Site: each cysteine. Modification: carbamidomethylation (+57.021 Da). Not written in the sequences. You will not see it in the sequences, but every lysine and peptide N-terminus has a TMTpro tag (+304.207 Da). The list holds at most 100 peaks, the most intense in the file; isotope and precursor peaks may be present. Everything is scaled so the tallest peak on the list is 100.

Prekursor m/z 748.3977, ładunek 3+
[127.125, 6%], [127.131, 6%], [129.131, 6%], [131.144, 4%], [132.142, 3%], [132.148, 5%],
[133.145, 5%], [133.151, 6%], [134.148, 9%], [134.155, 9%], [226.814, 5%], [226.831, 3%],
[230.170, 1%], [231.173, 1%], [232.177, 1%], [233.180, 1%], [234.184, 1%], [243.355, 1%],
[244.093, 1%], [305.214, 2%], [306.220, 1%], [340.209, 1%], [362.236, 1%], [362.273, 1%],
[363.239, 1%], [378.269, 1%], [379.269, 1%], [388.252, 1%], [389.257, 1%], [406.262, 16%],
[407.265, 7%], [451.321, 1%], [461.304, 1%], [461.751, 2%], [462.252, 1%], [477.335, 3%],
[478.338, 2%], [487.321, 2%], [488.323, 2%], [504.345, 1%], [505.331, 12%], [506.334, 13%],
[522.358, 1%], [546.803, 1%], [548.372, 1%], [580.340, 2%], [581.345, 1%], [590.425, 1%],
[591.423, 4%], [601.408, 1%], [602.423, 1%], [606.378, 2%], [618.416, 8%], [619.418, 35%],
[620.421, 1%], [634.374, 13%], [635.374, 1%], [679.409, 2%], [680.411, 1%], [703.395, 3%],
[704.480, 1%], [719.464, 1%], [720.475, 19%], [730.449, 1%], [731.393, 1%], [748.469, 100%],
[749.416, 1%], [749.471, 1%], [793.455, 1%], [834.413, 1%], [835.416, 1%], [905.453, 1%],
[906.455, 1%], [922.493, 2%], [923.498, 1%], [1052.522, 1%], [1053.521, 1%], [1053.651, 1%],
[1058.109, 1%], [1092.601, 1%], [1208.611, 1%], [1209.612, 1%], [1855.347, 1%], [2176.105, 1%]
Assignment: FGAVNELGVFAMTEQGLR - 0.90
PTMs: only the fixed ones
Chemical formula: C94[13C]7H160N24[15N]2O29S
Intensity explained: 22%
Neutral mass: 2242.171 Da
Fragment ions: reporter at 127.125, reporter at 127.131, reporter at 129.131, reporter at 131.144, reporter at 132.142, reporter at 132.148, reporter at 133.145, reporter at 133.151, reporter at 134.148, reporter at 134.155, whole tag at 305.214, whole tag isotope at 306.220, b_3 at 580.340, b_3 isotope at 581.345, b_4 at 679.409, b_4 isotope at 680.411, b_5 at 793.455, y_7 at 834.413, y_7 isotope at 835.416, y_8 at 905.453, y_8 isotope at 906.455, b_6 at 922.493, b_6 isotope at 923.498, y_9 at 1052.522, y_9 isotope at 1053.521, b_8 at 1092.601, y_11 at 1208.611, y_11 isotope at 1209.612

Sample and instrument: Peptides were generated by digestion with trypsin. The instrument in this experiment was Orbitrap Fusion Lumos.